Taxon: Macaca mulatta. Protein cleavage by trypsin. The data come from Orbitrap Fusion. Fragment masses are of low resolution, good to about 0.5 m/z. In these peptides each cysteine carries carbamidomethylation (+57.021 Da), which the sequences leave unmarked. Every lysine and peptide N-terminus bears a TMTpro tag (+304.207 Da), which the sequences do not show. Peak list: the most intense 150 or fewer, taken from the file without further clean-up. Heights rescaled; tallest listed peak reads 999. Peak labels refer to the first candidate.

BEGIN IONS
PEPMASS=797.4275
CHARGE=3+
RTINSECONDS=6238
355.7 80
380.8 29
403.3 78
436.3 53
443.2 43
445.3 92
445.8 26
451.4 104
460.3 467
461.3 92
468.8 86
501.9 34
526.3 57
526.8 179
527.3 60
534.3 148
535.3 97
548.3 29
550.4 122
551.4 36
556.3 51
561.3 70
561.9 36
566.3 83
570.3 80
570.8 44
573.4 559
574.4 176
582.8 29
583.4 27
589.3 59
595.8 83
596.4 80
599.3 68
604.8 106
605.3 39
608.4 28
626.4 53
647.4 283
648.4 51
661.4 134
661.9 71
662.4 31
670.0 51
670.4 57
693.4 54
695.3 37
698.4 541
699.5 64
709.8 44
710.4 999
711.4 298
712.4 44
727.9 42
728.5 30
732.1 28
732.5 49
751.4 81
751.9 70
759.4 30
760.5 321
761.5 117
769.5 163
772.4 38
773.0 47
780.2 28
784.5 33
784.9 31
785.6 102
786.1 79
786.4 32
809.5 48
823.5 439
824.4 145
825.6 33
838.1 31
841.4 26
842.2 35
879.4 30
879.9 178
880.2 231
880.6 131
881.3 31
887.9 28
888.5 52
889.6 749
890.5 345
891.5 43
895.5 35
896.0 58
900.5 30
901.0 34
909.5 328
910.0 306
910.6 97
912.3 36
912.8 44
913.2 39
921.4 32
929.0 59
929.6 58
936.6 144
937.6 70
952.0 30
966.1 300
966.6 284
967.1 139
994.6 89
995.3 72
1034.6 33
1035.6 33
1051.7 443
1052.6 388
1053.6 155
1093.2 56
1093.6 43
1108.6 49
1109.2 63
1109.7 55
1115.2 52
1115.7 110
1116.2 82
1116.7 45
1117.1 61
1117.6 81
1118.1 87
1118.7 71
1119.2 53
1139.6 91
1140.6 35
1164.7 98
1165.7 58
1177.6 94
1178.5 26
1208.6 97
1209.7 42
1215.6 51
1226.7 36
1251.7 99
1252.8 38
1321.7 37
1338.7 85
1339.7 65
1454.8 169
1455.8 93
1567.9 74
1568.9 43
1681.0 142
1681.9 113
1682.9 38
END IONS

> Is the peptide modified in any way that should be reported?
None.

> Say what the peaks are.
403.3 y3
460.3 y4
573.4 y5
710.4 y6
355.7 y6(2+)
823.5 y7
936.6 y8
468.8 y8(2+)
526.3 y9(2+)
1164.7 y10
582.8 y10(2+)
1251.7 y11
626.4 y11(2+)
1338.7 y12
670.0 y12(2+)
751.4 y13(2+)
929.0 y16(2+)
534.3 b2
647.4 b3
760.5 b4
889.6 b5
445.3 b5(2+)
1139.6 b7
1226.7 b8
1454.8 b10
1567.9 b11
1681.0 b12
909.5 b13(2+)
966.1 b14(2+)
994.6 b15(2+)
1108.6 b17(2+)
443.2 y4-NH3
693.4 y6-NH3
1035.6 b6-NH3
1208.6 b8-H2O
1051.7 y9 or b16(2+)
461.3 y4 iso1
574.4 y5 iso1
648.4 b3 iso1
711.4 y6 iso1
761.5 b4 iso1
824.4 y7 iso1
890.5 b5 iso1
937.6 y8 iso1
1140.6 b7 iso1
1165.7 y10 iso1
1252.8 y11 iso1
1455.8 b10 iso1
1568.9 b11 iso1
1681.9 b12 iso1

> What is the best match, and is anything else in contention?
1. NDLLEYSSLDLLHLGNNR (prob. 0.99)

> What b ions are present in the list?
b2, b3, b4, b5, b7, b8, b10, b11, b12, b13, b14, b15 and b17.